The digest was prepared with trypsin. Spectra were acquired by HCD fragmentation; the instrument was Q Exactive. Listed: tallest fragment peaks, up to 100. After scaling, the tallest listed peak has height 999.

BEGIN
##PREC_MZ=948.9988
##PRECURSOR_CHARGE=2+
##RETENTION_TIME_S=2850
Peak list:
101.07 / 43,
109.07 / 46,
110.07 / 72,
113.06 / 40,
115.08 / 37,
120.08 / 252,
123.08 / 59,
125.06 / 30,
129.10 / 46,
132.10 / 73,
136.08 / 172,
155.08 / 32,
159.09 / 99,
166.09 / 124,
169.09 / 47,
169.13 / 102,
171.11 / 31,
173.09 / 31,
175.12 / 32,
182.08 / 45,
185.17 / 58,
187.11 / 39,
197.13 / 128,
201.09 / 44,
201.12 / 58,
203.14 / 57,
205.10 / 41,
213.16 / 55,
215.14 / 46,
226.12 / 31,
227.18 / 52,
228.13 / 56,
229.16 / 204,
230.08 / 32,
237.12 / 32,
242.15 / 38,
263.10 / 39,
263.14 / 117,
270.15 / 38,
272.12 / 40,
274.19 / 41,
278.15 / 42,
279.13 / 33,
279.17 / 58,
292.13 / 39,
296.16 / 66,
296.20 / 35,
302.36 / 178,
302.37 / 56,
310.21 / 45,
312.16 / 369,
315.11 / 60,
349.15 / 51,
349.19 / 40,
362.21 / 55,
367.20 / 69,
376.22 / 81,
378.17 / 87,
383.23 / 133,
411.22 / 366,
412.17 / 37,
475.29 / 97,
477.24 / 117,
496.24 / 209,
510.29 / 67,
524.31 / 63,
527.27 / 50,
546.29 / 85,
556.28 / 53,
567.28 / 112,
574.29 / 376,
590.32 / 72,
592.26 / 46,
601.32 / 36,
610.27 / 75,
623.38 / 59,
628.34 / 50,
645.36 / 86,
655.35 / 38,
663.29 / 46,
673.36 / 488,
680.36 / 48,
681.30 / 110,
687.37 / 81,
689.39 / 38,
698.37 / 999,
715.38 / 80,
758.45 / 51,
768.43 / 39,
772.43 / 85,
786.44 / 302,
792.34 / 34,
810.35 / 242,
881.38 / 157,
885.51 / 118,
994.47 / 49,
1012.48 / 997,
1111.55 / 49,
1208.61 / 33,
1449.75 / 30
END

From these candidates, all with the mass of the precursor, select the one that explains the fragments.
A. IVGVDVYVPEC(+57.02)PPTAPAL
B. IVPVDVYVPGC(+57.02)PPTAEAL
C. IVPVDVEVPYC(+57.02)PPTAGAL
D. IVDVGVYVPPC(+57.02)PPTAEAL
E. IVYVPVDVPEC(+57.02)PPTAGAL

Option B. Looking at matched b and y ions, we get 3 for A, 12 for B, 6 for C, 5 for D and 9 for E.

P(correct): 99%
Fragment assignments:
132.10  y1
136.08  imm Y
185.17  a2
203.14  y2
213.16  b2
270.15  int PTA
272.12  int AEA
278.15  int PPT-18
296.16  int PPT
296.20  int VPV
310.21  b3
312.16  int PVD
315.11  int PGC(+57.02)
362.21  int VYV
367.20  int PPTA
378.17  int DVY
411.22  int VPVD
412.17  int PGC(+57.02)P
477.24  int VDVY
496.24  int PPTAE
524.31  b5
567.28  int PPTAEA
574.29  int PVDVY
601.32  y6
610.27  int PGC(+57.02)PPT
623.38  b6
673.36  int PVDVYV
680.36  y7-18
698.37  y7
758.45  a7
768.43  b7-18
786.44  b7
885.51  b8
994.47  y10-18
1012.48  y10
1111.55  y11